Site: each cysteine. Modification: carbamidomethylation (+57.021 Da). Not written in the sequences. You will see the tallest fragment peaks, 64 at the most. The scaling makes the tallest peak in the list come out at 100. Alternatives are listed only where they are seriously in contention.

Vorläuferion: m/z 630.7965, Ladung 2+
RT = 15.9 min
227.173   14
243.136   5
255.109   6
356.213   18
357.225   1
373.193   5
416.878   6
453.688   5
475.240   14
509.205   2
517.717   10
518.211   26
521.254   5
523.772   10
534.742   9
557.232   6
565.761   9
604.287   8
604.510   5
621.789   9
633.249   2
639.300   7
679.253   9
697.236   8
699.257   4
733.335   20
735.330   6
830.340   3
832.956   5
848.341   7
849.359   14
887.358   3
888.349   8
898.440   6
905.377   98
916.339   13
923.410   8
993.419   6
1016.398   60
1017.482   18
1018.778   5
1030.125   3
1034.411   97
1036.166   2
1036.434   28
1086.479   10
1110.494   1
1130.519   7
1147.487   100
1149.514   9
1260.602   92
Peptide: ILEGDEEHYR
Confidence: 99%
Modified residues: none
Elemental formula: C54H81N15O20
Matched intensity: 61%
Bonds covered: 9 of 9
Ion assignments: 227.173 [b2+]; 243.136 [internal-LE]; 356.213 [b3+]; 475.240 [y3+]; 509.205 [y8-NH3++]; 517.717 [y8++]; 534.742 [b9-H2O++]; 604.287 [y4+]; 621.789 [prec-H2O++]; 639.300 [b6-H2O+]; 733.335 [y5+]; 830.340 [y6-H2O+]; 848.341 [y6+]; 887.358 [y7-H2O+]; 888.349 [y7-NH3+]; 905.377 [y7+]; 923.410 [b8+]; 1016.398 [y8-H2O+]; 1034.411 [y8+]; 1086.479 [b9+]; 1147.487 [y9+]

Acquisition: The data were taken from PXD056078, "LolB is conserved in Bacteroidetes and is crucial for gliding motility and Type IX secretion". Organism(s): Flavobacterium johnsoniae. Enzyme: trypsin. Analysis was carried out on timsTOF Pro.